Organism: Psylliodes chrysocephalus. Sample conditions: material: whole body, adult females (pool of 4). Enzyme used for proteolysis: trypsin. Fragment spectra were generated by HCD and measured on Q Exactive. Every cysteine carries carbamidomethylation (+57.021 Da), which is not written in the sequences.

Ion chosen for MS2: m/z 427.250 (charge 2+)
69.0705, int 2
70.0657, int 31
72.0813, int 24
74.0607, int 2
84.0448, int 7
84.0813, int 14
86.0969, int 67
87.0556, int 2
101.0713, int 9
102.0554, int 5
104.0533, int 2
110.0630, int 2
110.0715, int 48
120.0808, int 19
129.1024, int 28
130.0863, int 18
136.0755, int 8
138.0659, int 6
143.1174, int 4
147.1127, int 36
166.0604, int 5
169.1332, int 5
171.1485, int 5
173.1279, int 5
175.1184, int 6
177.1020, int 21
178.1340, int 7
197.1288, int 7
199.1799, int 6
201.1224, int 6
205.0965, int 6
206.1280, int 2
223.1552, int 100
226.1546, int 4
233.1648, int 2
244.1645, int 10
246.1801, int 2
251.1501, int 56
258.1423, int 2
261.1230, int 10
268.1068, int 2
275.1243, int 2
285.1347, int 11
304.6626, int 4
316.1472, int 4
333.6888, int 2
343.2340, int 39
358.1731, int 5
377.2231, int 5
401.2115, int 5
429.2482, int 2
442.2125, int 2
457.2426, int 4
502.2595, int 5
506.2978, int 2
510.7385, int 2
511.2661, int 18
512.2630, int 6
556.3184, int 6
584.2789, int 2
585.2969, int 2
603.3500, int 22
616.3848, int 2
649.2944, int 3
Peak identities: 70.0657 (imm(P)) | 72.0813 (imm(V)) | 84.0813 (imm(K-NH3)) | 86.0969 (imm(L/I)) | 110.0715 (imm(H)) | 129.1024 (y1-H2O+) | 130.0863 (y1-NH3+) | 136.0755 (imm(Y)) | 147.1127 (y1+) | 169.1332 (internal-PV-CO) | 197.1288 (internal-PV) | 223.1552 (a2+) | 246.1801 (y2+) | 251.1501 (b2+) | 261.1230 (internal-PY) | 304.6626 (b5++) | 343.2340 (y3+) | 358.1731 (internal-PYP) | 457.2426 (internal-PYPV) | 506.2978 (y4+) | 511.2661 (b4+) | 603.3500 (y5+)
Peptide: HIPYPVK
Certainty: 99%
Elemental formula: C42H64N10O9 | Monoisotopic mass: 852.4858 Da | Cleavages seen: 5 of 6 | Protein: Uncharacterized protein (PSYICH_LOCUS12090, A0A9P0D1D2) | Residues: 200-206 | Residues whose order the peaks leave open: H1-I2